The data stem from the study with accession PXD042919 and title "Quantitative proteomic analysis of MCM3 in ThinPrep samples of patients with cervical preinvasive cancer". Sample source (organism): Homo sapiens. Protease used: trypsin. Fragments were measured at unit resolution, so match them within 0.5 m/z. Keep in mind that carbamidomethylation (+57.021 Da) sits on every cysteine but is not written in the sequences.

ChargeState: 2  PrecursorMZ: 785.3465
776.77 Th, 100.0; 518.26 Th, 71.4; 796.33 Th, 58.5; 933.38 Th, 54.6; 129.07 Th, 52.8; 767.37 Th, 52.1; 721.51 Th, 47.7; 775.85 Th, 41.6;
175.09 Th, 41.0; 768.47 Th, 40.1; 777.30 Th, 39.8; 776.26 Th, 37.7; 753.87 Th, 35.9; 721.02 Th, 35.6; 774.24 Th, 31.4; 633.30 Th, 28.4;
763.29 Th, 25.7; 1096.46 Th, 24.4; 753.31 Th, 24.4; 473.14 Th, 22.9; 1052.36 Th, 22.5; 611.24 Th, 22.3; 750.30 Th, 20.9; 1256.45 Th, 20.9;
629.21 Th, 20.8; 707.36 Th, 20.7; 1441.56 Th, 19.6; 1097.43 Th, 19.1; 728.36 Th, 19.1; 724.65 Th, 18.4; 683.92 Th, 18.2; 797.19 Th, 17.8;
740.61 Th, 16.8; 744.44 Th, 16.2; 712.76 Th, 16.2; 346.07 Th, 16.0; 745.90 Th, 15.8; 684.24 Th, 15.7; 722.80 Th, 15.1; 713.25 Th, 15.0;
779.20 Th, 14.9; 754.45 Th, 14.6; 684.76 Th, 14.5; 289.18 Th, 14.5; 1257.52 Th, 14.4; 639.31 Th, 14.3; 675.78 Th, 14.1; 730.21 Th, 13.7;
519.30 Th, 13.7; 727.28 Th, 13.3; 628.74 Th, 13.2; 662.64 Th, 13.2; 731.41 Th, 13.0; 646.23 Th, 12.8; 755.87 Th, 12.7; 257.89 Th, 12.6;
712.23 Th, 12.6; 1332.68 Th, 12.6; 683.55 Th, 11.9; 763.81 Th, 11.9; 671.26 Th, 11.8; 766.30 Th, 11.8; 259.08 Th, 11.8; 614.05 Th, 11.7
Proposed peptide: KGQCYHYDQTNR [99%]
Chemical formula: C65H96N22O22S
Calculated mass: 1568.6790 Da
Error: -0.4 ppm
Cleavages seen: 9 of 11
Protein match: Repetin (RPTN, Q6XPR3)
Protein's organism: Homo sapiens
Stretches of unproven order: G2-Q3, Q9-T10
Fragment assignments:
776.77 Th, 100.0 [precursor-H2O 2+]; 518.26 Th, 71.4 [y4]; 796.33 Th, 58.5 [y6]; 933.38 Th, 54.6 [y7]; 129.07 Th, 52.8 [?]; 767.37 Th, 52.1 [?]; 721.51 Th, 47.7 [y11 2+]; 775.85 Th, 41.6 [?];
175.09 Th, 41.0 [y1]; 768.47 Th, 40.1 [?]; 777.30 Th, 39.8 [precursor-NH3 2+]; 776.26 Th, 37.7 [?]; 753.87 Th, 35.9 [?]; 721.02 Th, 35.6 [?]; 774.24 Th, 31.4 [b6]; 633.30 Th, 28.4 [y5];
763.29 Th, 25.7 [?]; 1096.46 Th, 24.4 [y8]; 753.31 Th, 24.4 [?]; 473.14 Th, 22.9 [?]; 1052.36 Th, 22.5 [b8]; 611.24 Th, 22.3 [?]; 750.30 Th, 20.9 [?]; 1256.45 Th, 20.9 [y9];
629.21 Th, 20.8 [y9 2+]; 707.36 Th, 20.7 [?]; 1441.56 Th, 19.6 [y11]; 1097.43 Th, 19.1 [y8 isotope]; 728.36 Th, 19.1 [?]; 724.65 Th, 18.4 [?]; 683.92 Th, 18.2 [y10-H2O 2+]; 797.19 Th, 17.8 [y6 isotope];
740.61 Th, 16.8 [?]; 744.44 Th, 16.2 [?]; 712.76 Th, 16.2 [?]; 346.07 Th, 16.0 [?]; 745.90 Th, 15.8 [?]; 684.24 Th, 15.7 [?]; 722.80 Th, 15.1 [?]; 713.25 Th, 15.0 [?];
779.20 Th, 14.9 [?]; 754.45 Th, 14.6 [?]; 684.76 Th, 14.5 [?]; 289.18 Th, 14.5 [y2]; 1257.52 Th, 14.4 [y9 isotope]; 639.31 Th, 14.3 [?]; 675.78 Th, 14.1 [?]; 730.21 Th, 13.7 [?];
519.30 Th, 13.7 [y4 isotope]; 727.28 Th, 13.3 [?]; 628.74 Th, 13.2 [?]; 662.64 Th, 13.2 [?]; 731.41 Th, 13.0 [?]; 646.23 Th, 12.8 [?]; 755.87 Th, 12.7 [?]; 257.89 Th, 12.6 [?];
712.23 Th, 12.6 [?]; 1332.68 Th, 12.6 [?]; 683.55 Th, 11.9 [?]; 763.81 Th, 11.9 [?]; 671.26 Th, 11.8 [?]; 766.30 Th, 11.8 [?]; 259.08 Th, 11.8 [?]; 614.05 Th, 11.7 [?]